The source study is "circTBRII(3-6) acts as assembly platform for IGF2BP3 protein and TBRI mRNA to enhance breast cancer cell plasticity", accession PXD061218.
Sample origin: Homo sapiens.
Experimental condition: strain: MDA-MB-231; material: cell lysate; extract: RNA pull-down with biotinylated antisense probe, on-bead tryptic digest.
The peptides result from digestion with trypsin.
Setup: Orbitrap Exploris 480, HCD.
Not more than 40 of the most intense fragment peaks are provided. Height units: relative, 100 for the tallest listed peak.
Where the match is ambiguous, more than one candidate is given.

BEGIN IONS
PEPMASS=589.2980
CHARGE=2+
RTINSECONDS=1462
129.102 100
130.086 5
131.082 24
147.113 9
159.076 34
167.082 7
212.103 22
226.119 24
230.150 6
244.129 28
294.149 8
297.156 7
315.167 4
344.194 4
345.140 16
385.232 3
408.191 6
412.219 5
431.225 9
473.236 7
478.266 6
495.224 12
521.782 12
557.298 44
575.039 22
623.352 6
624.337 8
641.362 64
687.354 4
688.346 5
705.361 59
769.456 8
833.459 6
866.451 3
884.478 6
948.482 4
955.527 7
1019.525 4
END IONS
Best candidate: ASADKPLSNM(ox)K (0.99)
Elemental formula: C48H84N14O18S
Calculated monoisotopic mass: 1176.5809 Da
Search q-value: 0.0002
Neutral mass: 1176.581 Da
Peptide ends: one end was not made by the enzyme
Residues whose order the peaks leave open: A1-S2, P6-L7
Identified fragments: {"129.102": "y1-H2O+", "641.362": "y6-CH4SO+", "705.361": "y6+", "557.298": "p-CH4SO++", "159.076": "b2+", "131.082": "a2+", "212.103": "b3-H2O+", "345.140": "b4+", "495.224": "y4+", "147.113": "y1+", "431.225": "y4-CH4SO+", "769.456": "y7-CH4SO+", "294.149": "y2+", "955.527": "y9-CH4SO+", "473.236": "b5+", "230.150": "y2-CH4SO+", "833.459": "y7+", "408.191": "y3+", "130.086": "y1-NH3+", "412.219": "internal ADKP", "948.482": "y8+", "1019.525": "y9+", "687.354": "y6-H2O+", "344.194": "y3-CH4SO+", "315.167": "internal ADK"}